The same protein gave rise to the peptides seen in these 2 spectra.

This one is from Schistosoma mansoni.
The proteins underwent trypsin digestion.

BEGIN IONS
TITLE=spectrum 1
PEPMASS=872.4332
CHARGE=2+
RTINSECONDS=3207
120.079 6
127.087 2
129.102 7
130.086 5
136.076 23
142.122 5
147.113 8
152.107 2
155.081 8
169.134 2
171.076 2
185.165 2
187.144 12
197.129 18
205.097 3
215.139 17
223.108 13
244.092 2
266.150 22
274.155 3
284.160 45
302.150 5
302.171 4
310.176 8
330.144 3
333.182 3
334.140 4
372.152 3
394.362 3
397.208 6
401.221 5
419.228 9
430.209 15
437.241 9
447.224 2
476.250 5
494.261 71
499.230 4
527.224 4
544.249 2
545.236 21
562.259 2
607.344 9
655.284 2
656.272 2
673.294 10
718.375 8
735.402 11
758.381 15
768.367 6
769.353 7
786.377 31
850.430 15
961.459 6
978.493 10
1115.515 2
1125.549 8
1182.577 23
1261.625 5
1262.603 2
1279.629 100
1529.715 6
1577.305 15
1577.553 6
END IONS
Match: LTSYPGFQDQLPSYK
Probability correct: 99%
Competing matches: nothing close
Annotation:
- y1+, 147.113
- y2+, 310.176
- y3+, 397.208
- y4+, 494.261
- y5+, 607.344
- y6+, 735.402
- y7+, 850.430
- y8+, 978.493
- y9+, 1125.549
- y10+, 1182.577
- y11+, 1279.629
- y13+, 1529.715
- b2+, 215.139
- b3+, 302.171
- y1-H2O+, 129.102
- y1-NH3+, 130.086
- y4-H2O+, 476.250
- y6-NH3+, 718.375
- y8-NH3+, 961.459
- y11-H2O+, 1261.625
- y11-NH3+, 1262.603
- b2-H2O+, 197.129
- b3-H2O+, 284.160
- b4-H2O+, 447.224
- a2+, 187.144
- internal PG-CO, 127.087
- internal PG, 155.081
- internal GF, 205.097
- internal QD, 244.092
- internal PGF, 302.150
- internal QDQ, 372.152
- internal PGFQ, 430.209
- internal PGFQD, 545.236
- internal PGFQDQ, 673.294
- imm. F, 120.079
- imm. Y, 136.076

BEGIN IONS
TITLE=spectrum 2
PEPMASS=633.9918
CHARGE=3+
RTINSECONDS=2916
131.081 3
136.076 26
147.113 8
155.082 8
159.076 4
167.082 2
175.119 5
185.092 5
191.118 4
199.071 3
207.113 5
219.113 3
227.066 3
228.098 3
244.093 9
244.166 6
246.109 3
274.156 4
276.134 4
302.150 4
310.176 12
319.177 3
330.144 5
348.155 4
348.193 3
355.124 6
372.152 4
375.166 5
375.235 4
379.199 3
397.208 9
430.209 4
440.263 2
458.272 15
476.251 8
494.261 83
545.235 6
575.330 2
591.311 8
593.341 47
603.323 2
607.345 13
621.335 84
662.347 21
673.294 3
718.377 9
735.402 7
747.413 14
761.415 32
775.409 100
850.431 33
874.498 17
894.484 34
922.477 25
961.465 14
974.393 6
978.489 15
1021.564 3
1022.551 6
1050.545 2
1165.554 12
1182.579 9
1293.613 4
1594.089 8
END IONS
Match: RLTSYPGFQDQLPSYK
Probability correct: 99%
Competing matches: nothing close
Annotation:
- y1+, 147.113
- y2+, 310.176
- y3+, 397.208
- y4+, 494.261
- y5+, 607.345
- y6+, 735.402
- y7+, 850.431
- y8+, 978.489
- y10+, 1182.579
- b4+, 458.272
- b5+, 621.335
- b7+, 775.409
- b8+, 922.477
- b9+, 1050.545
- b10+, 1165.554
- b11+, 1293.613
- y3-H2O+, 379.199
- y4-H2O+, 476.251
- y8-NH3+, 961.465
- b4-H2O+, 440.263
- b5-H2O+, 603.323
- a5+, 593.341
- a7+, 747.413
- a8+, 894.484
- internal PG, 155.082
- internal PS-H2O, 167.082
- internal PS, 185.092
- internal QD, 244.093
- internal FQ, 276.134
- internal PGF, 302.150
- internal SYP-H2O, 330.144
- internal SYP, 348.155
- internal QDQ, 372.152
- internal PGFQ, 430.209
- internal PGFQD, 545.235
- internal PGFQDQ, 673.294
- imm. Y, 136.076

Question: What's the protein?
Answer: Family C56 non-peptidase homologue (C56 family) (G4VDR4).

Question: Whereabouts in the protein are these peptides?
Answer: RLTSYPGFQDQLPSYK (120-135), LTSYPGFQDQLPSYK (121-135).

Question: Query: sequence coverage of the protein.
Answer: 16 of the 184 residues, or 9%.